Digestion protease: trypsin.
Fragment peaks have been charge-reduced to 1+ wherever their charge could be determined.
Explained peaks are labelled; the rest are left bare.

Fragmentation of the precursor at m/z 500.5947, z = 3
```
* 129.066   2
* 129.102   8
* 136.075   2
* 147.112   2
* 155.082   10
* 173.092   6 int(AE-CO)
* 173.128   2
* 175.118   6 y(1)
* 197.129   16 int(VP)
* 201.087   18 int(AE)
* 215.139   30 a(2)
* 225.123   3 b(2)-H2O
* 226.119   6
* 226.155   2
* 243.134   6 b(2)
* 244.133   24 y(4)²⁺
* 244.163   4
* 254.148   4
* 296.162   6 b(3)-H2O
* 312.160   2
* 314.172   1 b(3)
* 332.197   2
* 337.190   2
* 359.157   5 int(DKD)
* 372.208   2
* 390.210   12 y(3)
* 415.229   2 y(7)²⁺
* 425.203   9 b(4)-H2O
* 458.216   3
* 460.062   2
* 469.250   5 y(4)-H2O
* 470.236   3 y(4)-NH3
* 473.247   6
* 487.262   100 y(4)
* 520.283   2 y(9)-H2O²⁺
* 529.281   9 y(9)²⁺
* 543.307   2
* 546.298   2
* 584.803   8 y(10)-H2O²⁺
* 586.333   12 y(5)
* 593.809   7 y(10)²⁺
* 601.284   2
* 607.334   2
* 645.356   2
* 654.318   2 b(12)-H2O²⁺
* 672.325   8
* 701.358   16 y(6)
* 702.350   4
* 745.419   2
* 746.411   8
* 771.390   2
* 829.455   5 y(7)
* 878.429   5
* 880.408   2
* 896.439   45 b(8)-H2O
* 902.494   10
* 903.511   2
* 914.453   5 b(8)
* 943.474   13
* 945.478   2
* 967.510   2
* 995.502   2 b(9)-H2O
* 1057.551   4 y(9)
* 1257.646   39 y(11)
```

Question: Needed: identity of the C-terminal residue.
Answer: Arginine (R).

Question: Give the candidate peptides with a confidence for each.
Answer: EIAEIDKDVPTNR, very high, 99%

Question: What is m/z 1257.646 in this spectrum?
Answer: The peak at m/z 1257.646 is y(11): the last 11 residues (AEIDKDVPTNR), charge 1+.

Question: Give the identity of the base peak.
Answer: Assignment for m/z 487.262: y(4), i.e. the last 4 residues (PTNR), charge 1+.

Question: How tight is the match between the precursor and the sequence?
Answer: The m/z calculates to 500.5949, so the error is -0.3 ppm.

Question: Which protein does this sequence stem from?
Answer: Regucalcin (LOC113500261, A0A7E5W7X7, Trichoplusia ni), residues 117 to 129.